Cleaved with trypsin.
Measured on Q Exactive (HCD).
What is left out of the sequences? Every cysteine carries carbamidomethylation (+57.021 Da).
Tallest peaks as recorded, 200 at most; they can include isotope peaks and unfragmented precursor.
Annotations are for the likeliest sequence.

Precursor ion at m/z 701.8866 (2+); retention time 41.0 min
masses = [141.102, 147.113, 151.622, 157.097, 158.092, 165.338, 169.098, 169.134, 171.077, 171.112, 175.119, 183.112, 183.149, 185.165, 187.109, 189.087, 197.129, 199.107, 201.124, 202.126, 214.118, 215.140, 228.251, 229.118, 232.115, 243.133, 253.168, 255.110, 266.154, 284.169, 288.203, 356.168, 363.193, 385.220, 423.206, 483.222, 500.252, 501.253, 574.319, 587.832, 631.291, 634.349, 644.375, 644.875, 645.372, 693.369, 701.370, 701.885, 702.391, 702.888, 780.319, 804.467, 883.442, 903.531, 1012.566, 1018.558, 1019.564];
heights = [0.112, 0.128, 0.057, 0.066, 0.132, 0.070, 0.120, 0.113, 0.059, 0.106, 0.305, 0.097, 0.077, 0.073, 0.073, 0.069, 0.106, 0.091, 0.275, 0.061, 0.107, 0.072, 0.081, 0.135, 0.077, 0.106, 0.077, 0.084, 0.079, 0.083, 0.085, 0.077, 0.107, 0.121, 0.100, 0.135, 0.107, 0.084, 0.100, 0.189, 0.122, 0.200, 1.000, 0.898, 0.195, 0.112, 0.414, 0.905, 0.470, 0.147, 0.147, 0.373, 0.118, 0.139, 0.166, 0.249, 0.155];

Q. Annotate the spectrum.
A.
y1+ +R	175.119
y3+ +ST	363.193
y6+ +GTL	634.349
y8+ +AV	804.467
y9+ +V	903.531
y10+ +D	1018.558
y11++ +R	587.832
y12++ +I	644.375
b2+ +DI	229.118
b3+ +R	385.220
b4+ +D	500.252
y1-NH3+	158.092
b4-NH3+	483.222
a2+	201.124
p-NH3++	693.369
p++	701.885
int. VG	157.097
int. ST-H2O	171.077
int. VA	171.112
int. ST	189.087
int. TL-H2O	197.129
int. TL	215.140
a2+ 13C	202.126
y12++ 13C	644.875
y12++ 13C2	645.372
p++ 13C	702.391
p++ 13C2	702.888
y10+ 13C	1019.564

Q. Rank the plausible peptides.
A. DIRDVAVGTLSTR [confident]

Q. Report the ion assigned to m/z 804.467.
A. Ion: y8+. m/z: 804.467. Corresponds to the last 8 residues (AVGTLSTR), charge 1+.

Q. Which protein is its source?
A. MPN domain-containing protein (MMYC01_202133, A0A175WAG0), residues 186 to 198.

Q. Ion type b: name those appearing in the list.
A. b2, b3 and b4.

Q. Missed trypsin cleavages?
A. 1 altogether: after R3.